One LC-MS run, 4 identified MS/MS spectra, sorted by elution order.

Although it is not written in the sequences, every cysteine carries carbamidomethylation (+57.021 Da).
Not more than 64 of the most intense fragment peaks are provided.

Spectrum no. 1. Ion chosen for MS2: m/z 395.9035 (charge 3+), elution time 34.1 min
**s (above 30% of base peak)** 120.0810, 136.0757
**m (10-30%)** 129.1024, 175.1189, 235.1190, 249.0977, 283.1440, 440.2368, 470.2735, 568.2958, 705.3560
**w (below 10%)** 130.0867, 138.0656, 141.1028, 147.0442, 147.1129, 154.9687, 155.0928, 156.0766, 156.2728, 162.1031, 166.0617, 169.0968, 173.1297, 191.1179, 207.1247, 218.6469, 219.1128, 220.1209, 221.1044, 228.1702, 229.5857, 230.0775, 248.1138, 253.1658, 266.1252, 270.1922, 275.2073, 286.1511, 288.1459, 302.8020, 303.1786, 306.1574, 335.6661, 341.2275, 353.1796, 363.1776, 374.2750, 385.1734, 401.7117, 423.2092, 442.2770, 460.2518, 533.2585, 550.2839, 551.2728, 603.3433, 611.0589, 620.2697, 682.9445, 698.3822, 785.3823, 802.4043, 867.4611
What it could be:
1) LRAEIDNVKK, probability 90%
Fragment annotation: y1 (147.1129) | y2 (275.2073) | y3 (374.2750) | y5 (603.3433) | b2 (270.1922) | b3 (341.2275) | b4 (470.2735) | b6 (698.3822) | y1-H2O (129.1024) | y1-NH3 (130.0867) | b2-NH3 (253.1658) | a4 (442.2770)

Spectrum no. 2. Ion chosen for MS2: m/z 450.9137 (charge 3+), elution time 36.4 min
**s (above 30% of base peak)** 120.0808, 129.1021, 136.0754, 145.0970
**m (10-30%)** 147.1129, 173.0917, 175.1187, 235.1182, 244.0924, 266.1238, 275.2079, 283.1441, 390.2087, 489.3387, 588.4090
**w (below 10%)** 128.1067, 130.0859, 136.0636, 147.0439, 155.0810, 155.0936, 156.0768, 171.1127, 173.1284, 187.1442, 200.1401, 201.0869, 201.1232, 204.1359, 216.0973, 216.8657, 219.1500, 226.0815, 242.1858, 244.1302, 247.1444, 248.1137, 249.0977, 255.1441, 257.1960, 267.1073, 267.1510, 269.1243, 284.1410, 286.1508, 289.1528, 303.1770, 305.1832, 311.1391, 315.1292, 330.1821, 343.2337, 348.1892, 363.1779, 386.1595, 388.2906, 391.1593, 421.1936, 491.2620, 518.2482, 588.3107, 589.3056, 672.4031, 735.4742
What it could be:
1) TAAENEFVTLKK, probability 99%
Fragment annotation: y1 (147.1129) | y2 (275.2079) | y3 (388.2906) | y4 (489.3387) | y5 (588.4090) | y6 (735.4742) | b2 (173.0917) | b3 (244.1302) | y1-H2O (129.1021) | y1-NH3 (130.0859) | y2-H2O (257.1960) | b2-H2O (155.0810) | a2 (145.0970) | int(AEN) (315.1292) | int(FVT-H2O) (330.1821) | int(TLK) (343.2337) | int(FVT) (348.1892) | int(NEF) (391.1593) | F immonium (120.0808)

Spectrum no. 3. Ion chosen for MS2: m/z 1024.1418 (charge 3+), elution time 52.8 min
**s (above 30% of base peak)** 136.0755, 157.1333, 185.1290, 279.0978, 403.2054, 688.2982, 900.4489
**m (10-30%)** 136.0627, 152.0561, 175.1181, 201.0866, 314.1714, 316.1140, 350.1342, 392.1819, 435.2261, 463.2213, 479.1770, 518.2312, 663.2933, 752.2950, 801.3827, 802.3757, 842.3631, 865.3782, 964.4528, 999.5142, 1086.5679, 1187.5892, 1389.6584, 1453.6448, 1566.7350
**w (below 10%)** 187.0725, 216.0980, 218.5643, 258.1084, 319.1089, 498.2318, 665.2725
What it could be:
1) ALYDAELSQM(+15.99)QTHISDTSVVLSM(+15.99)DNNR, probability 85%
Fragment annotation: y1 (175.1181) | y3 (403.2054) | y4 (518.2312) | y5 (665.2725) | y6 (752.2950) | y7 (865.3782) | y8 (964.4528) | y13 (1453.6448) | y14 (1566.7350) | b2 (185.1290) | b4 (463.2213) | b6 (663.2933) | y6-CH4SO (688.2982) | y7-CH4SO (801.3827) | y8-CH4SO (900.4489) | y9-CH4SO (999.5142) | y13-CH4SO (1389.6584) | a2 (157.1333) | a4 (435.2261) | int(DA) (187.0725) | int(AE) (201.0866) | int(SQ) (216.0980) | int(YD) (279.0978) | int(AEL) (314.1714) | int(DAE) (316.1140) | int(YDA) (350.1342) | int(LYD) (392.1819) | int(YDAE) (479.1770) | Y immonium (136.0755)

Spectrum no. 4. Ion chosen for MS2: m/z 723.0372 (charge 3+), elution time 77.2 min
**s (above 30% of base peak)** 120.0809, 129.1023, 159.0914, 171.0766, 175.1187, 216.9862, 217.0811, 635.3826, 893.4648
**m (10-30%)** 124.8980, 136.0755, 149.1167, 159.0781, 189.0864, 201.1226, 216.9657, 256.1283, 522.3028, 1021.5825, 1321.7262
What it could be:
1) TDLEM(+15.99)QIEGLKEELAYLR, probability 90%
Fragment annotation: y1 (175.1187) | y4 (522.3028) | y5 (635.3826) | y7 (893.4648) | y8 (1021.5825) | b2 (217.0811) | a2 (189.0864) | Y immonium (136.0755)

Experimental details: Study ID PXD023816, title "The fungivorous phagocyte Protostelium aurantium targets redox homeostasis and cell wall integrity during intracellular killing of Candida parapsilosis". Species in the dataset: Lodderomyces parapsilosis and Planoprotostelium fungivorum. Amoebae sonicated; granule-enriched pellet extracted with 2% acetic acid, concentrated (10 kDa filter), reduced, alkylated, precipitated, trypsin/LysC digested; nano-LC (Acclaim PepMap C18, 50 cm) on Q Exactive HF, positive mode, data-dependent Top15 HCD. Conditions of this sample: material: amoeba trophozoite cytoplasmic granules; medium: 2 mM phosphate buffer with Candida parapsilosis as food; extract: 2% acetic acid extract of membrane pellet, 10 kDa concentrated. The enzyme used for digestion was trypsin. Instrument = Q Exactive HF.